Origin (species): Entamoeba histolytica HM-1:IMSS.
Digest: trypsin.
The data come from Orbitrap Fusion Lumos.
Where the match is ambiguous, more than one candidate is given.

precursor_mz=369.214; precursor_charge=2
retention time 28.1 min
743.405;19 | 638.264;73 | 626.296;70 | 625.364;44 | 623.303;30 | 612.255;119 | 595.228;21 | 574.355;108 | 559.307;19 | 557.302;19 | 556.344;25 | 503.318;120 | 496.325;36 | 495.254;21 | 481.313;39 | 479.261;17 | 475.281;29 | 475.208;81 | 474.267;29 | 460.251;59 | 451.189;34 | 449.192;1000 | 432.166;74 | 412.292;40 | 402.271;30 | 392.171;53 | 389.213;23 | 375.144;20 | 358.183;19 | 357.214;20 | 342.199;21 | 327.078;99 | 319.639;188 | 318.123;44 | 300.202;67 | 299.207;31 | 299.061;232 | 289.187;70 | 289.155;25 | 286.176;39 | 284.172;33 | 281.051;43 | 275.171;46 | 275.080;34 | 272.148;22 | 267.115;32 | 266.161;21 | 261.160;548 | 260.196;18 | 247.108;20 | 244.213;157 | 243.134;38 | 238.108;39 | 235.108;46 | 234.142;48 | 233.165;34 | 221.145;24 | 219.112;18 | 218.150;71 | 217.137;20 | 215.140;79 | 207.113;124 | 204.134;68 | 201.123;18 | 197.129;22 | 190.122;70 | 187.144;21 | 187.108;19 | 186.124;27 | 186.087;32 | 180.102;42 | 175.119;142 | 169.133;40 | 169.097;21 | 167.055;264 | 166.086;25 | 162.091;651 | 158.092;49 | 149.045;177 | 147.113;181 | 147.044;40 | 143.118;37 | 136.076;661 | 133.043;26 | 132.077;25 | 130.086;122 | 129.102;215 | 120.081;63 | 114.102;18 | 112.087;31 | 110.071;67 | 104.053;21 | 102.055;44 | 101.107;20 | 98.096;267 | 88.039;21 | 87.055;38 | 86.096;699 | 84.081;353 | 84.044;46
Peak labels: 147.113 (y1+), 218.150 (y2+), 289.187 (y3+), 402.271 (y4+), 503.318 (y5+), 574.355 (y6+), 235.108 (b2+), 129.102 (y1-H2O+), 130.086 (y1-NH3+), 201.123 (y2-NH3+), 556.344 (y6-H2O+), 207.113 (a2+), 286.176 (internal ATL), 357.214 (internal ATLA), 84.081 (imm. K-NH3), 86.096 (imm. L/I), 101.107 (imm. K), 136.076 (imm. Y)
Sequence: YATLAAK (high, 98%)
PTMs: none; Intensity explained: 31%; Cleavages seen: 6 of 6; Organism: Entamoeba histolytica; Measured neutral mass: 736.413 Da
Probable co-eluting peptide: KGILSM[Oxidation]ANAGK (3+, m/z 369.21): 186.124 (b2+), 204.134 (y2+), 275.171 (y3+), 299.207 (b3+), 389.213 (y4+), 412.292 (b4+), 460.251 (y5+)